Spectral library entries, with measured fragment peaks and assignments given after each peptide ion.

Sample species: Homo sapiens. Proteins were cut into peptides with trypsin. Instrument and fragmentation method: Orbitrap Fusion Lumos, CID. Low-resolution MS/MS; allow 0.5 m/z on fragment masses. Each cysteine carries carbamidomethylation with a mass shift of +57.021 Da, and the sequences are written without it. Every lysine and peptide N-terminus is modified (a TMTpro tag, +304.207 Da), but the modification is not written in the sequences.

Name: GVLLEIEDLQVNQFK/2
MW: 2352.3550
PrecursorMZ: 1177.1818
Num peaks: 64
451.39 287 y1
461.59 359
574.38 453 b3
598.45 255 y2
687.41 295 b4
688.39 253
726.42 135 y3
816.57 792 b5
817.51 273 b5 isotope
840.50 999 y4
841.57 308 y4 isotope
875.52 222
876.56 116
929.52 405 b6
930.49 290 b6 isotope
939.46 294 y5
940.46 288
988.44 381
989.44 296
1050.60 121 y6-NH3
1058.58 466 b7
1059.52 273 b7 isotope
1063.08 233
1067.55 325 y6
1068.49 397
1132.54 118
1149.89 113
1154.91 95
1156.06 207
1159.63 152
1160.35 118
1164.35 253
1168.51 130
1169.20 619
1181.45 98
1223.39 185
1243.59 110
1286.82 314 b9
1287.81 363
1295.84 184 y8
1296.66 172 y8 isotope
1365.62 349
1366.72 500
1367.92 132
1414.74 212 b10
1415.94 552
1424.75 186 y9
1425.66 384
1488.45 101
1502.13 178
1503.62 103
1513.85 144 b11
1514.83 645
1515.88 120
1537.99 134
1538.96 371
1628.97 258
1629.93 109
1666.95 125 y11
1668.09 305
1756.89 239
1781.05 197
1894.01 160
1903.92 393
Certainty: near certain, 99%

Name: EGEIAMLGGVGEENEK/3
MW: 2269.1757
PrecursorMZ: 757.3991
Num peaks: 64
402.98 67
450.48 51
451.38 399 y1
452.34 50 y1 isotope
468.21 133
497.00 65
505.32 77 y6 2+
515.83 54
524.76 239
544.46 56 b8-H2O 2+
546.43 57
553.46 228 b8 2+
554.82 57 y7 2+
580.40 153 y2
581.23 54 y2 isotope
581.98 719 b9 2+
583.38 96 y8 2+
602.90 61 y9-H2O 2+
612.02 129 y9 2+
617.30 79
631.33 999 b10 2+
632.05 177
659.99 396 b11 2+
677.39 60 y3-NH3
686.77 62
693.39 53
694.41 241 y3
707.59 135
715.38 57
722.05 81
724.57 262 b12 2+
725.67 79
733.09 59
733.76 102 y11 2+
734.51 205
735.90 83
736.91 66
739.23 72
745.58 236
748.66 96
751.50 190 prec-H2O 3+
784.31 50
785.41 82
788.89 74 b13 2+
804.35 126 b5
805.34 65 b5 isotope
806.43 91 y4-NH3
823.39 182 y4
909.55 66
910.63 752 b15 2+
934.60 51
935.48 193 b6
952.52 97 y5
991.42 81 y6-H2O
992.50 219 y6-NH3
1009.48 458 y6
1010.62 93 y6 isotope
1048.66 228 b7
1049.91 61
1057.57 55
1105.53 75 b8
1162.56 87 b9
1222.62 72 y9
1261.73 159 b10
Certainty: near certain, 99%

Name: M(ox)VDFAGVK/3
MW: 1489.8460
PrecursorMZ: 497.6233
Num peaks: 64
275.88 25 y2 2+
304.40 16
322.35 46
323.00 14
331.53 77
339.97 14
388.45 15
407.52 43 b4 2+
415.46 21
419.86 11
424.32 18
431.15 12
432.71 62
433.83 21
442.92 299 b5 2+
444.55 38
450.69 89
451.44 653 y1
452.40 73 b1
453.19 11
461.43 15
462.21 19
465.93 14
470.12 20
471.39 242
472.34 18
476.43 16
477.11 12
479.73 39
480.53 47
482.10 13
482.85 16
484.59 27
485.90 31
488.55 96
491.59 120
492.88 12
507.01 61
511.87 42
520.15 24
520.97 999
543.18 26
546.55 16
550.42 70 y2
564.20 13
589.41 11
602.46 12
606.47 13
607.48 119 y3
608.77 20
644.56 14
658.44 12
659.50 26
660.97 19
661.65 11
666.30 15
667.34 12
668.37 16
813.34 19
829.49 21
830.49 14
847.38 18
884.49 20 b5
941.61 122 b6
Certainty: near certain, 99%